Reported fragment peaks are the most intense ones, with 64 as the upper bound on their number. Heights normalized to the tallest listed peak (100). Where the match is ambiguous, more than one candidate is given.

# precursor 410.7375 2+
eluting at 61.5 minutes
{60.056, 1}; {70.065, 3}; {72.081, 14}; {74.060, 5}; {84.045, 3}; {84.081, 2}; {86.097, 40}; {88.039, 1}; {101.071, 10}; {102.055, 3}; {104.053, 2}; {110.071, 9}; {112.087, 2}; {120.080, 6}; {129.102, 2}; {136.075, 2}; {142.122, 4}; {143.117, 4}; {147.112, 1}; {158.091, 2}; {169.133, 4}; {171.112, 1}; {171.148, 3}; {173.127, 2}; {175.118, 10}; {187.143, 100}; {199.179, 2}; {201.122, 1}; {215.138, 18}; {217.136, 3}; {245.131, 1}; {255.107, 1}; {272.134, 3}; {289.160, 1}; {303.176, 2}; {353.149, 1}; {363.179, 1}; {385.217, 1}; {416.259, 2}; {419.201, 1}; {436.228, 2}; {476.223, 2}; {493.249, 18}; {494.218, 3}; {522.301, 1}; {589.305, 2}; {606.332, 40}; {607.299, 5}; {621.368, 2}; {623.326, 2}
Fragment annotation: y1 +R 175.12, y2 +N 289.16, y3 +F 436.23, y4 +G 493.25, y5 +L 606.33, b2 +TI 215.14, y1-NH3 158.09, y2-NH3 272.13, y3-NH3 419.20, y4-NH3 476.22, y5-NH3 589.31, a1 74.06, a2 187.14, internal LG-CO 143.12, internal LG 171.11, L/I immonium 86.10, R-NH3 immonium 112.09, F immonium 120.08
Peptide: TILGFNR
Confidence: almost certain
Also possible: none
Mods: none | Molecular formula: C37H61N11O10 | Calculated mass: 819.4603 Da | Mass error: +0.2 ppm | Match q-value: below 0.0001 | Protein match: aldose reductase (AKR1B1, A0A671YI04) | Protein positions: 304-310 | Species: Sparus aurata | Residues the ladder does not order: T1-I2

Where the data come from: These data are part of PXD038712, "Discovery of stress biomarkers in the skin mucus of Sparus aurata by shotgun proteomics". Derived from Sparus aurata. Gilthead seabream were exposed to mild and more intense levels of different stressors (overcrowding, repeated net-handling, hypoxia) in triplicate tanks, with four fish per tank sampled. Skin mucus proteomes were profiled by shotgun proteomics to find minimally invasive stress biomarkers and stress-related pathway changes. Skin mucus diluted, solubilised with DTT/EDTA buffer, cleaned up with a 2D clean-up kit, SP3 preparation, trypsin/LysC digestion; nanoLC C18 (50 cm) on Q Exactive, positive DDA top-10 HCD. Conditions of this sample: material: skin mucus; treatment: hypoxia. For digestion, trypsin was used. Mass spectrometer: Q Exactive.